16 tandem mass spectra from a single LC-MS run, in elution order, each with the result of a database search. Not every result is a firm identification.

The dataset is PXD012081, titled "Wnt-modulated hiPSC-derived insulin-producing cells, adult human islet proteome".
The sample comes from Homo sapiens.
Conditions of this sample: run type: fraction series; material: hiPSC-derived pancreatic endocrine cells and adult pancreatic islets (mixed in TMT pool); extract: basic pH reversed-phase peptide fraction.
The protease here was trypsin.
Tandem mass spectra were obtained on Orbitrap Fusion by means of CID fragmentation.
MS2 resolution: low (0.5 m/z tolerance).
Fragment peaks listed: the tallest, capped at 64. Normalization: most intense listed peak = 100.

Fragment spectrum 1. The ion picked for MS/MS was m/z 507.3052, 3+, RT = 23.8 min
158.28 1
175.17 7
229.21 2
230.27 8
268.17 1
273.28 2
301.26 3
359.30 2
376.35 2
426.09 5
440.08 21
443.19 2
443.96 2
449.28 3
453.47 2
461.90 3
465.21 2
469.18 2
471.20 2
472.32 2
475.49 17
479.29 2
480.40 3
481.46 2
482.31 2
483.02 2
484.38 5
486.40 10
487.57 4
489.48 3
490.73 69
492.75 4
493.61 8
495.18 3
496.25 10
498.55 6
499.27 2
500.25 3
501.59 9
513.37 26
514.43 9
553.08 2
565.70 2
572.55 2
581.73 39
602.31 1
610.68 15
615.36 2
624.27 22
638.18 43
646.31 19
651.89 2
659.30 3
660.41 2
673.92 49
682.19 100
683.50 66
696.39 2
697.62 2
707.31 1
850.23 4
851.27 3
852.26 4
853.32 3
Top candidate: [TMT6plex]-AGYK[TMT6plex]EPGIAR
Confidence: very high, 99%
Mods: a TMT 6/10/11-plex tag on the N-terminus and a TMT 6/10/11-plex tag on K4
Elemental formula: C63[13C]8H116N16[15N]2O18
Calculated mass: 1518.8924 Da
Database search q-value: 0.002
Fragment matches: [(638.18, "b8++"), (581.73, "y8++ or b7++"), (513.37, "y5+"), (624.27, "y6-H2O+"), (440.08, "b4++"), (610.68, "y9++"), (496.25, "y5-NH3+ or b5-NH3++"), (514.43, "y5+ 13C"), (501.59, "prec-H2O+++"), (175.17, "y1+"), (500.25, "y7++"), (301.26, "b1+"), (229.21, "y2-NH3+")]

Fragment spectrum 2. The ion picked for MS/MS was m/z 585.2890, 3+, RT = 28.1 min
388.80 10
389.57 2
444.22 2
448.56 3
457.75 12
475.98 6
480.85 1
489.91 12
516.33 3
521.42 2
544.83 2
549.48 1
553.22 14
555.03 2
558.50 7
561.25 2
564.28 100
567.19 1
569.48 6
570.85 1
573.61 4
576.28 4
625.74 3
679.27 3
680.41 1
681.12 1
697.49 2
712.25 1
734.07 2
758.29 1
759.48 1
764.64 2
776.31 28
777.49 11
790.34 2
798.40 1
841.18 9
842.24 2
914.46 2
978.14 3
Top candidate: [TMT6plex]-M[Oxidation]TFSEHPYNNLR
Confidence: very high, 99%
Mods: a TMT 6/10/11-plex tag on the N-terminus and oxidation on M1
Elemental formula: C74[13C]4H117N20[15N]O23S
Calculated mass: 1752.8456 Da
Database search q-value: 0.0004
Fragment matches: [(776.31, "y6+"), (489.91, "b6++"), (777.49, "y6+ 13C"), (388.80, "y6++"), (841.18, "b5+"), (679.27, "y5+"), (516.33, "y4+"), (842.24, "b5+ 13C"), (680.41, "y5+ 13C")]

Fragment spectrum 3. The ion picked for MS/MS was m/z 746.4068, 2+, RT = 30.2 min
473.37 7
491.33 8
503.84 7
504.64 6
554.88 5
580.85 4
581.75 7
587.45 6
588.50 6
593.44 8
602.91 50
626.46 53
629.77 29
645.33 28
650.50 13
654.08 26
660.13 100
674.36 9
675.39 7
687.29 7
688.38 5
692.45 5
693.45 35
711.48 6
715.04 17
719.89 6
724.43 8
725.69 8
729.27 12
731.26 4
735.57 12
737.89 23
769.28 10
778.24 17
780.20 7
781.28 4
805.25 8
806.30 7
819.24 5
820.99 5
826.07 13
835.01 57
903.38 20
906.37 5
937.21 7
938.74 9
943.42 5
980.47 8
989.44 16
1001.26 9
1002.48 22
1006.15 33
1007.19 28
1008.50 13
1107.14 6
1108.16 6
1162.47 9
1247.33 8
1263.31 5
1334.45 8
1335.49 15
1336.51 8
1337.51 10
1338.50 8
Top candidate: [TMT6plex]-TC[Carbamidomethyl]PVMSGGPK[TMT6plex]
Confidence: high, 90%
Mods: a TMT 6/10/11-plex tag on the N-terminus, carbamidomethylation on C2 and a TMT 6/10/11-plex tag on K10
Elemental formula: C58[13C]8H112N14[15N]2O18S2
Calculated mass: 1490.7991 Da
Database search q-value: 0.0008
Fragment matches: [(674.36, "y5+"), (491.33, "b2+"), (687.29, "b4+"), (587.45, "y4+")]

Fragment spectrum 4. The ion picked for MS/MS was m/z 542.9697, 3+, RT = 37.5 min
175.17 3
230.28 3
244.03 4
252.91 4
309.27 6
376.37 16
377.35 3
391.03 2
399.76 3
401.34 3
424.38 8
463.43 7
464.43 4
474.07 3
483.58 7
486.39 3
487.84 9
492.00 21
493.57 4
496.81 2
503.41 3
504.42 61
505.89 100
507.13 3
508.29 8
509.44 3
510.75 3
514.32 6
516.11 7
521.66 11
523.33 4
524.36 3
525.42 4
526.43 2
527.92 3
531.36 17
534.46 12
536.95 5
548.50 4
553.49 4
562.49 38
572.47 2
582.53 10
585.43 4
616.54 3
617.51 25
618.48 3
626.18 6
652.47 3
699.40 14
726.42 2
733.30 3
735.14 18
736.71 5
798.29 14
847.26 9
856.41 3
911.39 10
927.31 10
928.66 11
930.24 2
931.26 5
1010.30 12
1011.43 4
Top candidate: [TMT6plex]-VQEM[Oxidation]NYIQK[TMT6plex]
Confidence: very high, 99%
Mods: a TMT 6/10/11-plex tag on the N-terminus, oxidation on M4 and a TMT 6/10/11-plex tag on K9
Elemental formula: C66[13C]8H121N15[15N]2O21S
Calculated mass: 1625.8853 Da
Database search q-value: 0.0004
Fragment matches: [(505.89, "b6++"), (504.42, "y2+"), (562.49, "b7++"), (617.51, "y3+"), (376.37, "y1+"), (521.66, "y6++"), (424.38, "b5++"), (309.27, "y3++"), (618.48, "y3+ 13C"), (377.35, "y1+ 13C"), (486.39, "y2-H2O+")]

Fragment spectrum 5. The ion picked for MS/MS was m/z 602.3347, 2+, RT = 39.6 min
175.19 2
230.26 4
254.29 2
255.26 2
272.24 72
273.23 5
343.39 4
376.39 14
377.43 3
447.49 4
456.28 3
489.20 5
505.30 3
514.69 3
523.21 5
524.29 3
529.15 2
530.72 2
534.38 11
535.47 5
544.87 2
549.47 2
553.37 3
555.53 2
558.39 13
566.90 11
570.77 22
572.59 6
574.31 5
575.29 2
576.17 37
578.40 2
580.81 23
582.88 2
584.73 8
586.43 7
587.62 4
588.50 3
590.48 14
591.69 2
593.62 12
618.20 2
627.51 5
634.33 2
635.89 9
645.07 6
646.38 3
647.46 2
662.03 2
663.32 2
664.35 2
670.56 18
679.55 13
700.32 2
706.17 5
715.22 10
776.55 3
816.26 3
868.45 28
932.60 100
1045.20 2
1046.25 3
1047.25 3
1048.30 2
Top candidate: [TMT6plex]-LLVDM[Oxidation]DPR
Confidence: high, 95%
Mods: a TMT 6/10/11-plex tag on the N-terminus and oxidation on M5
Elemental formula: C49[13C]4H91N12[15N]O16S
Calculated mass: 1202.6532 Da
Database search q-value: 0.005
Fragment matches: [(932.60, "b6+"), (272.24, "y2+"), (670.56, "b4+"), (593.62, "prec-H2O++"), (534.38, "y4+"), (535.47, "y4+ 13C"), (343.39, "b1+"), (456.28, "b2+"), (254.29, "y2-H2O+"), (175.19, "y1+"), (555.53, "b3+")]

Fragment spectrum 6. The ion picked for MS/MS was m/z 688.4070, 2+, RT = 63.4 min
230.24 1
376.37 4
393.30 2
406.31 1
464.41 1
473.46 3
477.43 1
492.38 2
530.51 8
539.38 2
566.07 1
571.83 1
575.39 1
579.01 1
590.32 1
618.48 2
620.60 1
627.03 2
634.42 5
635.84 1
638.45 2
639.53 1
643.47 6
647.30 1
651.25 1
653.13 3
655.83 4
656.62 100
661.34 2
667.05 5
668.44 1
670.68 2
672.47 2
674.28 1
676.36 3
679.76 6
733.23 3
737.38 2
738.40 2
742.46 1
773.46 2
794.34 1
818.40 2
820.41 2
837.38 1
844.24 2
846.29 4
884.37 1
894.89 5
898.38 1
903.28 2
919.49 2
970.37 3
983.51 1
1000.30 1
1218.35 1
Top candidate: [TMT6plex]-YVM[Oxidation]VVYK[TMT6plex]
Confidence: high, 90%
Mods: a TMT 6/10/11-plex tag on the N-terminus, oxidation on M3 and a TMT 6/10/11-plex tag on K7
Elemental formula: C60[13C]8H108N10[15N]2O15S
Calculated mass: 1374.7987 Da
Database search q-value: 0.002
Fragment matches: [(376.37, "y1+"), (539.38, "y2+"), (738.40, "b4+"), (638.45, "y3+")]

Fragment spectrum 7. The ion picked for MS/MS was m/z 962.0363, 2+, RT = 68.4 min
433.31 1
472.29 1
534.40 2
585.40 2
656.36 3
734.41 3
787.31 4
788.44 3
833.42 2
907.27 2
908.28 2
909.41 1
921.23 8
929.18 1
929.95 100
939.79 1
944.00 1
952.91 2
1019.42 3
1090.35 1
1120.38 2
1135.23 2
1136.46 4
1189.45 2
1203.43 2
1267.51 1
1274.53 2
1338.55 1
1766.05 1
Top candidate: [TMT6plex]-QNLAM[Oxidation]TGEVSLTGK[TMT6plex]
Confidence: high, 90%
Mods: a TMT 6/10/11-plex tag on the N-terminus, oxidation on M5 and a TMT 6/10/11-plex tag on K14
Elemental formula: C76[13C]8H145N19[15N]2O27S
Calculated mass: 1922.0549 Da
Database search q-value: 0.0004
Fragment matches: [(734.41, "y5+"), (656.36, "b4+"), (1019.42, "y8+"), (833.42, "y6+"), (433.31, "y2+")]

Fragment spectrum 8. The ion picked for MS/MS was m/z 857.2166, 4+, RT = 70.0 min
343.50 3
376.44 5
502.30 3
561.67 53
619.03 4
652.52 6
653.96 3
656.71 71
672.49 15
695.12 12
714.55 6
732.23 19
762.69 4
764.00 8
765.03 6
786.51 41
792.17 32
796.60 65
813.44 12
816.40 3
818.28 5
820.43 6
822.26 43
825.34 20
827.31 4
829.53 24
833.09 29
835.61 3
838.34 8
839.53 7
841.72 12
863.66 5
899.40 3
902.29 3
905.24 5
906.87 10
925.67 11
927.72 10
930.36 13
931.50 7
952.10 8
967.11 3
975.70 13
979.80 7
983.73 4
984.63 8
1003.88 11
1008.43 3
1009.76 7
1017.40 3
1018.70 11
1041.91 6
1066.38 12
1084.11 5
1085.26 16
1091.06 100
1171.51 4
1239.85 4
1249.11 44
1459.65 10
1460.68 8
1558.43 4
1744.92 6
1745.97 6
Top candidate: [Acetyl]-SDQEAK[TMT6plex]PSTEDLGDK[TMT6plex]K[TMT6plex]EGEYIK[TMT6plex]
Confidence: very high, 99%
Mods: acetylation on the N-terminus, a TMT 6/10/11-plex tag on K6, a TMT 6/10/11-plex tag on K15, a TMT 6/10/11-plex tag on K16 and a TMT 6/10/11-plex tag on K22
Elemental formula: C138[13C]16H249N31[15N]4O51
Calculated mass: 3424.8385 Da
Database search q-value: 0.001
Fragment matches: [(656.71, "y11+++"), (1249.11, "y16++"), (786.51, "b12++"), (833.09, "y16+++"), (930.36, "b6+"), (695.12, "y12+++"), (841.72, "y8++"), (1018.70, "y19+++"), (925.67, "b19+++"), (1459.65, "b11+"), (927.72, "y10++"), (952.10, "y17+++"), (1460.68, "b11+ 13C"), (838.34, "y5+"), (931.50, "b6+ 13C"), (1744.92, "b14+"), (820.43, "y5-H2O+"), (1745.97, "b14+ 13C"), (1041.91, "y12++"), (652.52, "y3+"), (376.44, "y1+"), (1239.85, "y16-H2O++"), (502.30, "b4+")]

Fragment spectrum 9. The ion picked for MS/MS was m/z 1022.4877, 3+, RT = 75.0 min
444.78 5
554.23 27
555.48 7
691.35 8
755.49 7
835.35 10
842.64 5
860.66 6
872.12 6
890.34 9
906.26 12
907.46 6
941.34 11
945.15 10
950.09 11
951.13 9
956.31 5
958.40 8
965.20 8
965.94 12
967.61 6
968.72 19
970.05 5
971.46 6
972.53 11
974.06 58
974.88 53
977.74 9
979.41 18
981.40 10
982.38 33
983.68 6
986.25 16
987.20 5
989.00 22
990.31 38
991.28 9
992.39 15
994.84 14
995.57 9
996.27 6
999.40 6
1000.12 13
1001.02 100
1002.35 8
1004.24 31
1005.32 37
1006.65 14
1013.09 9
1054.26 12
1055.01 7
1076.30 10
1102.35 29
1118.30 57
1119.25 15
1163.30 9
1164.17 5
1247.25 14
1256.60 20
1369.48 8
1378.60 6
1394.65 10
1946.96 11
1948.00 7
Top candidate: [TMT6plex]-EM[Oxidation]LESAVLPPEDMSQSGPSGSHPQGPR
Confidence: high, 85%
Mods: a TMT 6/10/11-plex tag on the N-terminus and oxidation on M2
Elemental formula: C125[13C]4H206N35[15N]O46S2
Calculated mass: 3064.4433 Da
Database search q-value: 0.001
Fragment matches: [(974.06, "y19++"), (1118.30, "b8+"), (1005.32, "b7+"), (554.23, "y5+"), (1256.60, "b22++"), (986.25, "b16-H2O++"), (1119.25, "b8+ 13C"), (906.26, "b6+"), (835.35, "y8+ or b5+"), (1076.30, "y11+"), (995.57, "b16++"), (1163.30, "y12+"), (691.35, "y6+"), (1369.48, "b24++"), (1002.35, "y10-NH3+"), (755.49, "y15++"), (1378.60, "y14+"), (907.46, "b6+ 13C"), (1164.17, "y12+ 13C")]

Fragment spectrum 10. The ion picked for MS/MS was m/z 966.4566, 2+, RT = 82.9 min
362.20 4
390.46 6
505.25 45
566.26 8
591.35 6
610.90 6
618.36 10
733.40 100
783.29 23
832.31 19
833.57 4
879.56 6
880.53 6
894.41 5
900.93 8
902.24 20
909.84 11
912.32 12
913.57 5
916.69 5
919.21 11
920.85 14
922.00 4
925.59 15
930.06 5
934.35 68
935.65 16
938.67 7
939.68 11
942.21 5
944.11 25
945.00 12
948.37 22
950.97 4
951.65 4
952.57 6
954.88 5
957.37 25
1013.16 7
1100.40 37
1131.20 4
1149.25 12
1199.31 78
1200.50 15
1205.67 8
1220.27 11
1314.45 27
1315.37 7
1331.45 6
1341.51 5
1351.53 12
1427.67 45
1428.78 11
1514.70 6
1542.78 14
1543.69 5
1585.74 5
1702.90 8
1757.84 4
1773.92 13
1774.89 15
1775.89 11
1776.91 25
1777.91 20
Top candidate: [TMT6plex]-C[Carbamidomethyl]DIDVSTEAMYAATR
Confidence: very high, 99%
Mods: a TMT 6/10/11-plex tag on the N-terminus and carbamidomethylation on C1
Elemental formula: C77[13C]4H131N20[15N]O29S2
Calculated mass: 1930.8968 Da
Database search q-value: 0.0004
Fragment matches: [(733.40, "b4+"), (1199.31, "y11+"), (1427.67, "y13+"), (505.25, "b2+"), (1100.40, "y10+"), (1314.45, "y12+"), (957.37, "prec-H2O++"), (783.29, "y7+"), (832.31, "b5+"), (1200.50, "y11+ 13C"), (1542.78, "y14+"), (912.32, "y8+"), (1149.25, "b8+"), (1351.53, "b10+"), (1220.27, "b9+"), (1428.78, "y13+ 13C"), (919.21, "b6+"), (618.36, "b3+"), (1315.37, "y12+ 13C"), (1514.70, "b11+"), (591.35, "y11-H2O++"), (1585.74, "b12+"), (1543.69, "y14+ 13C"), (894.41, "y8-H2O+"), (362.20, "a1+"), (1757.84, "b14+")]

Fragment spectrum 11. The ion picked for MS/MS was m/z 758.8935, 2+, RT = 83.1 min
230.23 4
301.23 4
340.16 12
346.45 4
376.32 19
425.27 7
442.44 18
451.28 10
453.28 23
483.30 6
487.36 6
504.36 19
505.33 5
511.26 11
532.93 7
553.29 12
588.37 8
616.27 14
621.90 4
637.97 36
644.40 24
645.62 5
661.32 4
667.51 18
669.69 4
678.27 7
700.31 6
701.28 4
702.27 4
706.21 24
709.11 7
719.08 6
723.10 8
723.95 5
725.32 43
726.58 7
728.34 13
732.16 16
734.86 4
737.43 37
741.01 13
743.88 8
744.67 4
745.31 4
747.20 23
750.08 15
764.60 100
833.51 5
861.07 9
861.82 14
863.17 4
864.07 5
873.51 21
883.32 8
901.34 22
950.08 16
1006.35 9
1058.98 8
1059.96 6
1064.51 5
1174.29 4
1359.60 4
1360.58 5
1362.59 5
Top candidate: [TMT6plex]-LASC[Carbamidomethyl]PDSWVPR
Confidence: low, 60%
Fragment matches: [(644.40, "y5+"), (873.51, "b6+"), (750.08, "prec-H2O++"), (483.30, "b3-H2O+"), (661.32, "b4+")]

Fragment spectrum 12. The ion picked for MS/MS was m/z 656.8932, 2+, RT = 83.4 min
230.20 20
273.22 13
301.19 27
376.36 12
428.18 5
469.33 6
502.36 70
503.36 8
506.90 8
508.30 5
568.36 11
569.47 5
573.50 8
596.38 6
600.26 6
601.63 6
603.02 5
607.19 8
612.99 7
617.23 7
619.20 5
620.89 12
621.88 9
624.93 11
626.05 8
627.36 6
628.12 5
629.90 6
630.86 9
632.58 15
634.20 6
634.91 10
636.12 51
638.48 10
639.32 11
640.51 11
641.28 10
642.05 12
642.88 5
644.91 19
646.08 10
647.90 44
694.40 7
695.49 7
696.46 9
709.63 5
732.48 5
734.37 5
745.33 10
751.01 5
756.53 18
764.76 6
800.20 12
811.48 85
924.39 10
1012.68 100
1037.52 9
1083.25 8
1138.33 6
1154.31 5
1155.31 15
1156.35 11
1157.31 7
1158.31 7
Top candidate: [TMT6plex]-APAVQDLLTR
Confidence: very high, 99%
Mods: a TMT 6/10/11-plex tag on the N-terminus
Elemental formula: C55[13C]4H102N15[15N]O17
Calculated mass: 1311.7713 Da
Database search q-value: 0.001
Fragment matches: [(1012.68, "y9+"), (811.48, "b6+"), (502.36, "y4+"), (647.90, "prec-H2O++"), (301.19, "b1+"), (273.22, "a1+"), (568.36, "b4+"), (745.33, "y6+"), (696.46, "b5+"), (1037.52, "b8+"), (503.36, "y4+ 13C"), (506.90, "y9++"), (617.23, "y5+"), (469.33, "b3+"), (600.26, "y5-NH3+"), (569.47, "b4+ 13C")]

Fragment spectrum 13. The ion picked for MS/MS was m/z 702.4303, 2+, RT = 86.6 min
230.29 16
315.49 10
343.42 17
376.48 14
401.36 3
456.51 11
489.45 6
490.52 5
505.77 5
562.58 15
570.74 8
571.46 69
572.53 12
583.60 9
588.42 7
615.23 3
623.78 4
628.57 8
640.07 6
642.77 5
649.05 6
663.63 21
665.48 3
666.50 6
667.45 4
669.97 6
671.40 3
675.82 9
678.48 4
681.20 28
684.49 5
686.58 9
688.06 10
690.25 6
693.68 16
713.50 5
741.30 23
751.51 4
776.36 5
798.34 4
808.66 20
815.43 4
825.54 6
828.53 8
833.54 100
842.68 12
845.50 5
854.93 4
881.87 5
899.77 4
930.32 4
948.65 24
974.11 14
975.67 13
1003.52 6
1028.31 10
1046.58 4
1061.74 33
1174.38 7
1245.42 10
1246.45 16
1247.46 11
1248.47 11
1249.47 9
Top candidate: [TMT6plex]-IIDGLTGEK[TMT6plex]
Confidence: very high, 99%
Mods: a TMT 6/10/11-plex tag on the N-terminus and a TMT 6/10/11-plex tag on K9
Elemental formula: C57[13C]8H112N12[15N]2O19
Calculated mass: 1402.8437 Da
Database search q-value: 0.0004
Fragment matches: [(833.54, "y6+"), (571.46, "b3+"), (1061.74, "y8+"), (948.65, "y7+"), (663.63, "y4+"), (343.42, "b1+"), (693.68, "prec-H2O++"), (562.58, "y3+"), (376.48, "y1+"), (572.53, "b3+ 13C"), (842.68, "b6+"), (456.51, "b2+"), (315.49, "a1+"), (628.57, "b4+"), (899.77, "b7+")]

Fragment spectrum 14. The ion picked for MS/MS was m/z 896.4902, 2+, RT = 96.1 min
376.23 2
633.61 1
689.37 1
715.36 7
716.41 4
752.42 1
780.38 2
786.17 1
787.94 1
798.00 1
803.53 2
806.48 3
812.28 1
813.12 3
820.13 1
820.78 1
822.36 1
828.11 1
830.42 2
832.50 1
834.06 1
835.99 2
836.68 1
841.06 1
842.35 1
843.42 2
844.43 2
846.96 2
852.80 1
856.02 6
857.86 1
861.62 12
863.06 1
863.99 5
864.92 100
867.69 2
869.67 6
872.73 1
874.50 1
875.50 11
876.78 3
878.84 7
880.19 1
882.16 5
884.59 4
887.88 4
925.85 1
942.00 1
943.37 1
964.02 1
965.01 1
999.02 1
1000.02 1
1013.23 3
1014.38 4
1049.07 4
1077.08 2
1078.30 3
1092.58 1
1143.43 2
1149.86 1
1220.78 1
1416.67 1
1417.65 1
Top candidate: [TMT6plex]-M[Oxidation]C[Carbamidomethyl]LEANIPLEK[TMT6plex]
Confidence: high, 90%
Mods: a TMT 6/10/11-plex tag on the N-terminus, oxidation on M1, carbamidomethylation on C2 and a TMT 6/10/11-plex tag on K11
Elemental formula: C72[13C]8H136N16[15N]2O23S2
Calculated mass: 1790.9676 Da
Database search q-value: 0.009
Fragment matches: [(715.36, "y4+"), (716.41, "y4+ 13C"), (1013.23, "y7+"), (1077.08, "b7+")]

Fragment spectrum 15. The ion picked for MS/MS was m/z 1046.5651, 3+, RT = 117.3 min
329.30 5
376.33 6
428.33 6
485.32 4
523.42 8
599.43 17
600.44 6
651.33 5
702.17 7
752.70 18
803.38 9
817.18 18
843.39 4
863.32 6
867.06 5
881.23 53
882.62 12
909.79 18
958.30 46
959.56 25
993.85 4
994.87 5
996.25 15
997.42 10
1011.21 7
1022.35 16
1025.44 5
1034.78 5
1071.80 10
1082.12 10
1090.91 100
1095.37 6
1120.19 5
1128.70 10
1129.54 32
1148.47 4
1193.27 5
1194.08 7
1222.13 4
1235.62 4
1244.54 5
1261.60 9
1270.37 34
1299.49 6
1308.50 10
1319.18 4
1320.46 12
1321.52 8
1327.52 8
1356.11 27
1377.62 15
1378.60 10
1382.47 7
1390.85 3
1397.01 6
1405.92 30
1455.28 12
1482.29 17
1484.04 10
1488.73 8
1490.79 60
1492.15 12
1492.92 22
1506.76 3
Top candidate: [TMT6plex]-VVGNPFDSK[TMT6plex]TEQGPQVDETQFK[TMT6plex]
Confidence: very high, 99%
Mods: a TMT 6/10/11-plex tag on the N-terminus, a TMT 6/10/11-plex tag on K9 and a TMT 6/10/11-plex tag on K22
Elemental formula: C131[13C]12H224N31[15N]3O44
Calculated mass: 3136.6649 Da
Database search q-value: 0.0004
Fragment matches: [(1090.91, "y15++"), (881.23, "y5+"), (958.30, "b7+"), (1270.37, "y18++"), (1129.54, "b17++"), (1356.11, "y20++"), (817.18, "b11++"), (909.79, "b13++"), (599.43, "b4+"), (1022.35, "b15++"), (996.25, "y6+"), (1377.62, "y10+"), (1320.46, "y9+"), (1378.60, "y10+ 13C"), (1071.80, "b16++"), (997.42, "y6+ 13C"), (1308.50, "b20++"), (1261.60, "y18-NH3++ or y18-H2O++"), (1327.52, "y19++"), (1321.52, "y9+ 13C"), (1095.37, "y7+"), (600.44, "b4+ 13C"), (863.32, "y5-H2O+"), (651.33, "y3+"), (485.32, "b3+"), (843.39, "b6+")]

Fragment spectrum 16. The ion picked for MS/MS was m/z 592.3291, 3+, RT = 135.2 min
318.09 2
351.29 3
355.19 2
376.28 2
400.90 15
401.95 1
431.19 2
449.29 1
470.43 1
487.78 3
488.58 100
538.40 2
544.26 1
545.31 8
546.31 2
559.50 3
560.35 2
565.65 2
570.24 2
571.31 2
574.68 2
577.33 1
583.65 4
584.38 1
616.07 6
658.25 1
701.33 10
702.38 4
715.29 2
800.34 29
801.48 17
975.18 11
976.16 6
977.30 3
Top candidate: [TMT6plex]-EGTALVPYGLPC[Carbamidomethyl]IR
Confidence: high, 90%
Mods: a TMT 6/10/11-plex tag on the N-terminus and carbamidomethylation on C12
Elemental formula: C77[13C]4H132N19[15N]O22S
Calculated mass: 1773.9650 Da
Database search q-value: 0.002
Fragment matches: [(488.58, "y8++"), (800.34, "b6+"), (801.48, "b6+ 13C"), (400.90, "b6++"), (701.33, "b5+"), (545.31, "y4+"), (702.38, "b5+ 13C"), (559.50, "b9++"), (351.29, "b5++"), (715.29, "y6+"), (546.31, "y4+ 13C")]